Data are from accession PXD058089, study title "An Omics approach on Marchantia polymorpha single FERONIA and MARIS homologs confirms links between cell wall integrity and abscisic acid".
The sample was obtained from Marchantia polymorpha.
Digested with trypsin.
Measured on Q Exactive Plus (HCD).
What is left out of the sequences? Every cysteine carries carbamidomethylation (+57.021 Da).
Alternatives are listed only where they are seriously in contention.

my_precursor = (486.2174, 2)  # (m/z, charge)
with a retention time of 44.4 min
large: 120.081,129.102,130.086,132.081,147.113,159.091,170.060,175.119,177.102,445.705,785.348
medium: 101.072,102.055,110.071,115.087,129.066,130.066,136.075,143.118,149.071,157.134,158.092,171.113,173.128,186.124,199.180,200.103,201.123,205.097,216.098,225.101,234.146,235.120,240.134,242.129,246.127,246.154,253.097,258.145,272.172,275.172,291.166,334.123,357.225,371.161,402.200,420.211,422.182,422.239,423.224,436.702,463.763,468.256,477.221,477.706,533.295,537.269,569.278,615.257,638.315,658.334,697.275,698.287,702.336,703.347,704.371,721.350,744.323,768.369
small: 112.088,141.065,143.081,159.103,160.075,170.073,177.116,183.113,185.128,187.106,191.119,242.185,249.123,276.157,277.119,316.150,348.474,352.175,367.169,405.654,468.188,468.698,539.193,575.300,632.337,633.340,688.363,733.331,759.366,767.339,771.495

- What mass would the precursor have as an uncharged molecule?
  Applying (m/z − 1.00728) × 2 yields 970.420 Da.

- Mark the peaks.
  102.055 (immonium E), 120.081 (immonium F), 129.102 (y1-H2O+), 130.086 (y1-NH3+), 147.113 (y1+), 159.091 (immonium W), 258.145 (y2-H2O+), 276.157 (y2+), 334.123 (b2+), 423.224 (y3+), 477.221 (precursor-H2O++), 477.706 (precursor-NH3++), 537.269 (y4+), 638.315 (y5+), 721.350 (y6-CH4SO+), 767.339 (y6-H2O+), 785.348 (y6+)

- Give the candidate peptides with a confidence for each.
  WM(+15.99)TNFEK
Conf.: 99%

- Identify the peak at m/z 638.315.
  The peak at m/z 638.315 is assigned to y5+, which represents the last 5 residues (TNFEK), charge 1+.

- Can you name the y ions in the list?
  y1, y2, y3, y4, y5 and y6.

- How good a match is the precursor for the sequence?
  Using the theoretical m/z of 486.2182, one obtains an error of -1.7 ppm.